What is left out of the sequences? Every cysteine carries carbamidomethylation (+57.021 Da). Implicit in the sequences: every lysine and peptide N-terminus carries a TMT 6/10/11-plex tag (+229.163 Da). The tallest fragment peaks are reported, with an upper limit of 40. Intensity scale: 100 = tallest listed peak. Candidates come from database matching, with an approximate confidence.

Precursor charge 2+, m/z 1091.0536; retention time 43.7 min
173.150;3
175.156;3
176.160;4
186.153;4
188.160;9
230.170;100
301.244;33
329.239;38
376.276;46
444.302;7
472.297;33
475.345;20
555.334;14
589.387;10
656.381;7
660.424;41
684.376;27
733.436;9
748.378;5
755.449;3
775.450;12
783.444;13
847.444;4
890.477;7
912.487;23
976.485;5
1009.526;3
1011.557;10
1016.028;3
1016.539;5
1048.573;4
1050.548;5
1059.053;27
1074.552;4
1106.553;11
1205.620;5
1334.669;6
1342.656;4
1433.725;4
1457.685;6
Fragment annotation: y1 at 376.276, y2 at 475.345, y3 at 589.387, y4 at 660.424, y5 at 775.450, y6 at 890.477, y8 at 1106.553, y9 at 1205.620, y10 at 1334.669, y11 at 1433.725, b1 at 329.239, b2 at 472.297, b4 at 748.378, b5 at 847.444, b6 at 976.485, b3-CH4SO at 555.334, b4-CH4SO at 684.376, b5-CH4SO at 783.444, b6-CH4SO at 912.487, b7-CH4SO at 1011.557, b10-CH4SO at 1342.656, b11-CH4SO at 1457.685, a1 at 301.244, a2 at 444.302, prec-CH4SO^2 at 1059.053, tag ion at 230.170
Putative peptide: VE(+14.02)M(+15.99)EVEVSEDDANVK, 0.90
Mods: methylation on E2 and oxidation on M3
Precursor mass error: +0.1 ppm
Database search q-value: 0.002
Protein match: Myosin-binding protein C, slow-type (Mybpc1, A0A571BEN1)
Protein's organism: Mus musculus

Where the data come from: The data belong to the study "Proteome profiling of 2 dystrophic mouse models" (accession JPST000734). Sample organism: Mus musculus. Sample conditions: strain: C57BL/6 background; material: tibialis anterior muscle; health: mixed: healthy and Duchenne muscular dystrophy models; multiplexed genotypes: wild type, mdx, mdx52 (3 mice each); fraction: IEF fraction 10. The protease here was trypsin. Instrument: Q Exactive (fragmentation by HCD).